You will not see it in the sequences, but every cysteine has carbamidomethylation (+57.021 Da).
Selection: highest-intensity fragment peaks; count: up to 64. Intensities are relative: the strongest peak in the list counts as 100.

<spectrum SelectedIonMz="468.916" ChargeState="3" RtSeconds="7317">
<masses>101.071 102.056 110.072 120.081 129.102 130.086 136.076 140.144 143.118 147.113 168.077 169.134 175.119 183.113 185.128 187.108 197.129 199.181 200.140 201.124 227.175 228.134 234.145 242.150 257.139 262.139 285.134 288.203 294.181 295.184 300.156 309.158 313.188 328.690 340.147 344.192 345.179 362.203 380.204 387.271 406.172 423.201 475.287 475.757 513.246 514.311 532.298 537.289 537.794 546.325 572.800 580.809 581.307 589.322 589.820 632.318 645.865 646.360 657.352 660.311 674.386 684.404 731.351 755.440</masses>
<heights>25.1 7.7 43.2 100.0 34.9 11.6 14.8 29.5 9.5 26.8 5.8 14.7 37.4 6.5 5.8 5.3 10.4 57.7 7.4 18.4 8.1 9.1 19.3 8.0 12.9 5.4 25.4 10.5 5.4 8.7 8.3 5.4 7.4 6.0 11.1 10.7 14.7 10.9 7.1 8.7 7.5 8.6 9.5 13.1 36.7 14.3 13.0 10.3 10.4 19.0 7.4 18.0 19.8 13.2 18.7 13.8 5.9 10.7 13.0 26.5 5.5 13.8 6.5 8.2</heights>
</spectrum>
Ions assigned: 101.071 Q immonium | 110.072 H immonium | 120.081 F immonium | 129.102 y1-18 | 130.086 y1-17 | 147.113 y1 | 185.128 internal AL | 234.145 y2 | 242.150 internal LQ | 257.139 a2 | 285.134 b2 | 313.188 internal QAL | 328.690 y6-18^2+ | 344.192 y3-18 | 345.179 y3-17 | 362.203 y3 | 380.204 b3-18 | 475.287 y4 | 513.246 b4 | 546.325 y5 | 632.318 a5 | 657.352 y6-17 | 660.311 b5 | 674.386 y6 | 731.351 b6
ID: HFLDFAQALQSK [99%]
Mods: none
Chemical formula: C65H97N17O18
Explained intensity: 50%
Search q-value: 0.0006
Protein match: Choline/carnitine acyltransferase domain-containing protein (B0395.3, Q17499)
Position in protein: 36-47
Species: Caenorhabditis elegans
Residues the ladder does not order: H1-F2, L3-D4

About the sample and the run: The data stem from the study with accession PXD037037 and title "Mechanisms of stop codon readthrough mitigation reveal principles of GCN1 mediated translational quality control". Species in the dataset: Caenorhabditis elegans and Homo sapiens. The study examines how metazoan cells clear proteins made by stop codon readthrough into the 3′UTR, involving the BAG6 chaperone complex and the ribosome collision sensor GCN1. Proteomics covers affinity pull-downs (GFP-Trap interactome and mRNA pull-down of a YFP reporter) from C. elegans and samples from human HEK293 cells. The protease here was trypsin. Mass spectrometer Q Exactive HF, fragmentation HCD.